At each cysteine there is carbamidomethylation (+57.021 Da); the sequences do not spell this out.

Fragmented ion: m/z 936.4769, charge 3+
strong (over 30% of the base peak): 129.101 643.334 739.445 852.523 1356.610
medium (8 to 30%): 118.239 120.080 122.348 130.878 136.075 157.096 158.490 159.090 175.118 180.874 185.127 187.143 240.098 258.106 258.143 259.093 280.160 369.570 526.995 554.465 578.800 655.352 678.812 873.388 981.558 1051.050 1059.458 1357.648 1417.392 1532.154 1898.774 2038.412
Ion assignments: 129.10 y1-H2O, 159.09 imm. W, 185.13 int(IA), 258.11 int(EQ), 258.14 y2-NH3, 643.33 y6, 655.35 b12 2+, 678.81 y12 2+, 739.45 b7, 852.52 b8, 873.39 y8, 981.56 b9, 1059.46 y9, 1356.61 y12
Proposed peptides: {"LRADIAVLEEQAAAPSLWDDPEAAQK": "very likely"}
Molecular formula: C123H195N33O42
Calculated monoisotopic mass: 2806.4137 Da
Matched intensity: 56%
Protein: Peptide chain release factor 2 (prfB, Q53915)
Position in protein: 29-54
Measured neutral mass: 2806.409 Da
Order not fixed by the main ion series: L1-V7, E10-A12, P15-L17, P21-K26

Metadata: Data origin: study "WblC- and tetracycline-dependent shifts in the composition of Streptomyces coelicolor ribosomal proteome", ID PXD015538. The sample is from Streptomyces coelicolor A3(2). Sample conditions: strain: A3(2); material: 70S ribosome fraction; genotype: wild type; treatment: untreated. The protein sample was treated with trypsin for digestion. Tandem mass spectra were obtained on Q Exactive by means of HCD fragmentation.